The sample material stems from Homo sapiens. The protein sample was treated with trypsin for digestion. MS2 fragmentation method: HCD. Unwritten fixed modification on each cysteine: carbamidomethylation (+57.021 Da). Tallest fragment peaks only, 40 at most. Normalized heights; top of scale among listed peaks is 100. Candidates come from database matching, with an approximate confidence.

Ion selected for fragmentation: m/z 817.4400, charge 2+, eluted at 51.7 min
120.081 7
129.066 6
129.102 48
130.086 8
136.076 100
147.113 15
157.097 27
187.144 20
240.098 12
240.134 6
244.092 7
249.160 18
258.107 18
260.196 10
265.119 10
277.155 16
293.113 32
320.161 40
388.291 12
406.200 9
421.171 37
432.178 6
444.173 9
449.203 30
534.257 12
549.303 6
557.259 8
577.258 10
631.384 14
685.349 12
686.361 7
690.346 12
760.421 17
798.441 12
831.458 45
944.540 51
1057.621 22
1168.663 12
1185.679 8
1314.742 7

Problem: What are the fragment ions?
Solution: 129.10 is a1; 130.09 is y1-NH3; 136.08 is imm Y; 147.11 is y1; 157.10 is b1; 240.10 is internal EQ-H2O; 244.09 is internal EN; 258.11 is internal EQ; 260.20 is y2; 265.12 is internal YE-CO; 293.11 is internal YE; 320.16 is b2; 388.29 is y3; 421.17 is internal YEQ; 444.17 is internal AENE; 449.20 is b3; 534.26 is internal YEQI; 577.26 is b4; 631.38 is y5; 690.35 is b5; 760.42 is y6; 831.46 is y7; 944.54 is y8; 1057.62 is y9; 1168.66 is y10-NH3; 1185.68 is y10; 1314.74 is y11

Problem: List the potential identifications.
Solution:
1. [+43.0058]-LYEQILAENEKLK: 0.99

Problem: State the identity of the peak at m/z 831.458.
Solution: m/z 831.458 is due to y7, that is, the last 7 residues (AENEKLK), charge 1+.

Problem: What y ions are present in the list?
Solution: y1, y2, y3, y5, y6, y7, y8, y9, y10 and y11.

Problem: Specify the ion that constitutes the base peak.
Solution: The signal at m/z 136.076 corresponds to imm Y, namely the immonium ion of tyrosine.